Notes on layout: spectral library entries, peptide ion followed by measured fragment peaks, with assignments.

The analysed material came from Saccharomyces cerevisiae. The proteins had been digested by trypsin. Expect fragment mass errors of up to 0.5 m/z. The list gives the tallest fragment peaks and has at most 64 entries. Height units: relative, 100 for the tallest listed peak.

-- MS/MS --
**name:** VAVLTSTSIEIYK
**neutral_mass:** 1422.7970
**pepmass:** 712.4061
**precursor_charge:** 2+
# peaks
213.20 = 21%;
270.22 = 39% "b3";
272.23 = 26%;
279.22 = 26%;
284.23 = 20%;
292.14 = 20% "y2-H2O";
310.21 = 52% "y2";
328.23 = 31%;
339.20 = 24%;
342.25 = 30%;
353.26 = 25%;
355.30 = 39% "a4";
371.27 = 39%;
382.25 = 29%;
384.31 = 20%;
397.23 = 44%;
413.28 = 60%;
423.30 = 47% "y3";
425.31 = 23%;
443.27 = 23%;
471.29 = 20%;
474.27 = 29%;
484.35 = 27% "b5";
485.28 = 21%;
529.19 = 46%;
538.34 = 22%;
542.38 = 28%;
543.37 = 25%;
546.34 = 24%;
552.34 = 42% "y4";
553.37 = 23%;
602.97 = 30%;
608.33 = 45%;
608.66 = 31%;
615.37 = 25%;
618.38 = 37%;
619.29 = 23%;
627.47 = 26% "y11 2+";
627.90 = 53%;
631.37 = 24%;
639.31 = 26%;
643.39 = 22%;
647.79 = 34%;
651.86 = 32%;
663.86 = 25%;
674.90 = 33%;
702.92 = 53%;
703.42 = 53% "precursor-H2O 2+";
722.37 = 26%;
733.41 = 44%;
748.47 = 32%;
764.44 = 25%;
837.51 = 24%;
840.45 = 24%;
853.50 = 25% "y7";
940.54 = 68% "y8";
941.54 = 72%;
1041.58 = 75% "y9";
1042.58 = 100%;
1099.57 = 27%;
1154.68 = 30% "y10";
1155.65 = 24% "y10 isotope";
1167.62 = 21%;
1192.62 = 21%
Conf.: 0.99

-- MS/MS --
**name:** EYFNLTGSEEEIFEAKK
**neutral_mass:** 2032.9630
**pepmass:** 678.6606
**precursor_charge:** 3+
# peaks
234.17 = 6%;
247.15 = 19%;
263.16 = 7%;
265.16 = 25% "a2";
293.15 = 15% "b2";
422.21 = 33% "b3-H2O";
423.78 = 7%;
431.27 = 8%;
491.23 = 17%;
508.26 = 28%;
516.77 = 7%;
536.25 = 23% "b4-H2O";
561.83 = 14% "y9 2+";
566.83 = 7%;
572.81 = 9%;
575.65 = 8%;
581.32 = 7%;
581.67 = 28% "y15 3+";
582.00 = 17%;
582.33 = 9%;
591.31 = 7%;
621.35 = 7%;
621.85 = 7%;
622.33 = 7%;
622.39 = 44% "y5";
623.40 = 16% "y5 isotope";
624.85 = 11%;
630.01 = 8%;
630.36 = 13%;
633.85 = 62% "y11 2+";
634.35 = 44%;
634.85 = 13%;
649.33 = 9% "b5-H2O";
650.31 = 7%;
650.34 = 8%;
665.89 = 10%;
667.02 = 19%;
667.35 = 31% "b5";
668.03 = 11%;
671.38 = 30%;
673.03 = 7%;
684.38 = 100% "y12 2+";
684.88 = 99%;
685.38 = 36%;
733.36 = 13%;
735.48 = 9% "y6";
736.48 = 6%;
740.92 = 66% "y13 2+";
741.42 = 34%;
741.92 = 20%;
789.43 = 13%;
789.93 = 13%;
797.94 = 54% "y14 2+";
798.44 = 19%;
798.94 = 25%;
862.96 = 7%;
863.47 = 10%;
863.97 = 7%;
864.52 = 12% "y7";
871.47 = 47% "y15 2+";
871.97 = 36%;
872.48 = 35%;
872.97 = 8%;
877.45 = 7%
Conf.: 0.99

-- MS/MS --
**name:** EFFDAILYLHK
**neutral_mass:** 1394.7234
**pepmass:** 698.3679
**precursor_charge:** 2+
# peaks
231.16 = 7%;
234.17 = 4%;
235.15 = 9%;
249.17 = 35% "a2";
250.17 = 10%;
263.15 = 10%;
277.16 = 17% "b2";
278.16 = 7%;
284.22 = 7% "y2";
378.22 = 8%;
397.30 = 11% "y3";
406.22 = 12% "b3-H2O";
408.22 = 5%;
410.21 = 5%;
414.26 = 7%;
424.18 = 6% "b3";
425.39 = 7%;
429.81 = 7%;
430.32 = 10%;
449.25 = 4%;
463.22 = 6%;
486.82 = 4% "y8 2+";
487.32 = 5%;
499.34 = 10%;
521.24 = 37% "b4-H2O";
522.24 = 6%;
523.24 = 7%;
527.33 = 6%;
528.34 = 5%;
539.25 = 8% "b4";
552.35 = 6%;
553.34 = 5%;
558.30 = 5%;
560.35 = 53% "y4";
560.86 = 7%;
561.35 = 17%;
592.28 = 21% "b5-H2O";
593.29 = 13%;
610.29 = 13% "b5";
633.89 = 19% "y10 2+";
659.37 = 7%;
673.44 = 100% "y5";
674.44 = 42% "y5 isotope";
680.90 = 11%;
689.40 = 46% "precursor-H2O 2+";
689.90 = 19%;
690.40 = 19%;
690.43 = 5%;
705.36 = 15% "b6-H2O";
706.36 = 4% "b6-H2O isotope";
723.37 = 5%;
723.41 = 7% "b6";
786.53 = 36% "y6";
787.52 = 14% "y6 isotope";
836.45 = 8% "b7";
857.54 = 6%;
857.56 = 17% "y7";
858.56 = 5% "y7 isotope";
943.55 = 8%;
945.56 = 5%;
972.59 = 30% "y8";
973.54 = 10% "y8 isotope";
973.59 = 19%;
1119.66 = 21% "y9"
Conf.: 0.99